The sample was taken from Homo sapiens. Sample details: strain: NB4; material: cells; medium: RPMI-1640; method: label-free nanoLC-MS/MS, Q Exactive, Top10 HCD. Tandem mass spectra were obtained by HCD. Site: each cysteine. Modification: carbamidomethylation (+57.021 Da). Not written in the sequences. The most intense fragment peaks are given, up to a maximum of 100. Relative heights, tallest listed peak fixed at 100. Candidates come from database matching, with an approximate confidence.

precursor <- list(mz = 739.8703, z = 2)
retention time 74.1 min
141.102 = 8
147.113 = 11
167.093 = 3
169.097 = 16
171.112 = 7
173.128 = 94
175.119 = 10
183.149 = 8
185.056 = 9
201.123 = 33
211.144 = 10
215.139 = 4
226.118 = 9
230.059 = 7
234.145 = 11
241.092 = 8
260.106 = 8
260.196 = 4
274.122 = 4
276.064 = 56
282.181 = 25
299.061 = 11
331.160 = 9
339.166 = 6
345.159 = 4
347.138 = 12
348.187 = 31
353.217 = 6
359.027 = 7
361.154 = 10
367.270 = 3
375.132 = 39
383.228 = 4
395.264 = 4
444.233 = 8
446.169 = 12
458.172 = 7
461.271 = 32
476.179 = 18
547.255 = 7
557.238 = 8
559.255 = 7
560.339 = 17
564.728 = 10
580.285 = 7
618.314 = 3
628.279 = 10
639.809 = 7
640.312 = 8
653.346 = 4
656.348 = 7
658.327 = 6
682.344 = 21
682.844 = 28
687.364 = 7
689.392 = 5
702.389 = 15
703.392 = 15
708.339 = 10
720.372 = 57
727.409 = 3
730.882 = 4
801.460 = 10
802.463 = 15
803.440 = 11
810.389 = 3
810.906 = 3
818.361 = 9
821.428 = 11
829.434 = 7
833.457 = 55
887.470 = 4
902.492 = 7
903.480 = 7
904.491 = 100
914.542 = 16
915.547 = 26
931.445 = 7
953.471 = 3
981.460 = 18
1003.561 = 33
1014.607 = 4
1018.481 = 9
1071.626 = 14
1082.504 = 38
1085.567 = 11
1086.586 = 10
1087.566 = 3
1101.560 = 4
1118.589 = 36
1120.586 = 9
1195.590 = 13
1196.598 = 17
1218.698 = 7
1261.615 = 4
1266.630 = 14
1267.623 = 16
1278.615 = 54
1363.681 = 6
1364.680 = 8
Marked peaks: 147.11: y1; 171.11: internal VA; 173.13: a2; 201.12: b2; 234.15: y2; 260.11: internal VC; 274.12: internal LC; 276.06: internal CD; 331.16: y3-NH3; 345.16: internal ALC; 348.19: y3; 361.15: b3; 375.13: internal VCD; 444.23: y8-NH3++; 446.17: internal CDVA; 458.17: b4-H2O; 461.27: y4; 476.18: b4; 557.24: b5-H2O; 560.34: y5; 628.28: b6-H2O; 639.81: y11++; 640.31: y11++ isotope; 720.37: y6; 833.46: y7; 887.47: y8-NH3; 904.49: y8; 1003.56: y9; 1101.56: y10-NH3; 1118.59: y10; 1278.62: y11
Best match: TVCDVALCVINSK, high, 99%
Mods: only the fixed ones | Molecular formula: C61H107N17O21S2 | Theoretical neutral mass: 1477.7269 Da | Matched intensity: 54% | Order not shown by the fragments: T1-V2